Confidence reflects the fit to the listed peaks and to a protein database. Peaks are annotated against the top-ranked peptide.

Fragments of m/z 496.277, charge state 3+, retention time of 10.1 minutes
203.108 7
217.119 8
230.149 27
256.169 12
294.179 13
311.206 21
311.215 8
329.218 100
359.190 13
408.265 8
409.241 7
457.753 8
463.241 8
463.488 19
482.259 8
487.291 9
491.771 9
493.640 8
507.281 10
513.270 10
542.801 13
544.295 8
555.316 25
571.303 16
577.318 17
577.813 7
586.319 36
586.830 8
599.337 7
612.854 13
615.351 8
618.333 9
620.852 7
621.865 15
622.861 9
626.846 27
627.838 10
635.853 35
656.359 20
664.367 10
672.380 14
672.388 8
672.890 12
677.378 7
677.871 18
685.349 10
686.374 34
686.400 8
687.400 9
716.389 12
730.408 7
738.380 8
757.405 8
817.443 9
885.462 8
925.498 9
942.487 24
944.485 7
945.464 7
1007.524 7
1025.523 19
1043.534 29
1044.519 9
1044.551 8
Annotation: b3 (329.22), b11++ (586.32), b12++ (635.85), b13++ (686.37), y10-H2O (1043.53), b12-H2O++ (626.85), b2 (230.15), b5 (555.32), b3-H2O (311.21), b6 (656.36), b13-NH3++ (677.87), b11-H2O++ (577.32), ASVT internal (359.19), b10++ (542.80), b9++ (507.28), PETTQK internal (685.35), y10-NH3 (1044.52), b8 (885.46), y2 (217.12), b4-H2O (408.27), b7 (757.41), y9-H2O++ (457.75), b11-NH3++ (577.81), y7 (730.41), b13-H2O++ (677.38), b4-NH3 (409.24)
Match: TKVPETTQKASVTP (almost certain)
Molecular formula: C64H111N17O23
Protein's organism: Mus musculus
Order taken from the database: T1-K2, P4-E5

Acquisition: Species: Mus musculus. The spectra come from peptides that were not subjected to protease digestion. Mass spectrometer used: timsTOF HT.